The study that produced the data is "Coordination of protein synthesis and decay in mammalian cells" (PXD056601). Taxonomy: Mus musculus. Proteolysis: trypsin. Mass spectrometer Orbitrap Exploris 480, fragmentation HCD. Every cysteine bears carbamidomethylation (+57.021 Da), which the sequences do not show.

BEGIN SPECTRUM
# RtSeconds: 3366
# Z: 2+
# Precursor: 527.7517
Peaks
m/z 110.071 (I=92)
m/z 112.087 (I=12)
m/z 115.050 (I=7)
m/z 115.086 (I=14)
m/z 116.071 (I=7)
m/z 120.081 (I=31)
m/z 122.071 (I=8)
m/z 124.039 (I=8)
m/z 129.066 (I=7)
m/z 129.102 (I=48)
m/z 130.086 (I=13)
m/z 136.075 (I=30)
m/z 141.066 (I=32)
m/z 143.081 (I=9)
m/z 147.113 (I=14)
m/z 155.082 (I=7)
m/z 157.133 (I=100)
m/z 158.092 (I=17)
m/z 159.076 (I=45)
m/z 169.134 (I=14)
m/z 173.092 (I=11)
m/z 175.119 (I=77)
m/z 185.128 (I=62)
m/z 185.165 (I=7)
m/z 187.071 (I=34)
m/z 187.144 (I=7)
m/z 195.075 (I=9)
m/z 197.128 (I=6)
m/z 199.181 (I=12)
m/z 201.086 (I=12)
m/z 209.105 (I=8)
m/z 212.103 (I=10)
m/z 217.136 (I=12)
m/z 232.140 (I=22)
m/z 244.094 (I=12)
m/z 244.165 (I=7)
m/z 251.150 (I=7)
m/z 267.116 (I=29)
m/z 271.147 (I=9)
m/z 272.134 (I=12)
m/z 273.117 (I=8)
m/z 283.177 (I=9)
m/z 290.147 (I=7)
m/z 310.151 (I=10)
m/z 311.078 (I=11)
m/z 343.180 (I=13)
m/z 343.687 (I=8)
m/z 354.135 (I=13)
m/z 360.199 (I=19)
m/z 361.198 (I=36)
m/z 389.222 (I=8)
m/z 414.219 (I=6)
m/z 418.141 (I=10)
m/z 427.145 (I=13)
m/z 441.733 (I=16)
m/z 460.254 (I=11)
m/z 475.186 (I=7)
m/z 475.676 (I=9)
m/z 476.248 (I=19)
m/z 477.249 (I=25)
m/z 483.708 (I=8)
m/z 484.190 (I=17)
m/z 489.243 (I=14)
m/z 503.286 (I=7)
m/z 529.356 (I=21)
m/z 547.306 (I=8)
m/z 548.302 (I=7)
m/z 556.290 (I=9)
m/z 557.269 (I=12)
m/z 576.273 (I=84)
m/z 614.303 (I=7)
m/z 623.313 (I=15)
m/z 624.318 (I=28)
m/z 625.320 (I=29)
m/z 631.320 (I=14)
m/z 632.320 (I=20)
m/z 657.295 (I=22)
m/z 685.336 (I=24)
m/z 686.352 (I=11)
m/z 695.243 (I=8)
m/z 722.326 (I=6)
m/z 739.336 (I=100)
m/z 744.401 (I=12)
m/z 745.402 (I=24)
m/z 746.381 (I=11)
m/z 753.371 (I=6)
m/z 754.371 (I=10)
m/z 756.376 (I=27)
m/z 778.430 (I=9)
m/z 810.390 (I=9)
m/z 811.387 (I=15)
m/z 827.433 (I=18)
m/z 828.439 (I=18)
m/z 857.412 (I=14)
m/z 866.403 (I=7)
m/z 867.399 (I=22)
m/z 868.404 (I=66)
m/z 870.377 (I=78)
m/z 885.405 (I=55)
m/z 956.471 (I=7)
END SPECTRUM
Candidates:
1. ALMYSEANR | 99%
Modified residues: none; Matched intensity: 30%; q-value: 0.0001; Source protein: Dual E2 ubiquitin-conjugating enzyme/E3 ubiquitin-protein ligase BIRC6 (Birc6, O88738); Location: 284-292; Species: Mus musculus; Residues the ladder does not order: A1-L2, A7-N8
Annotated peaks: Imm-R-17 (112.087) | Imm-Y (136.075) | a2 (157.133) | y1-17 (158.092) | y1 (175.119) | b2 (185.128) | y2-17 (272.134) | y3 (360.199) | y4 (489.243) | y5 (576.273) | y6 (739.336) | y7 (870.377)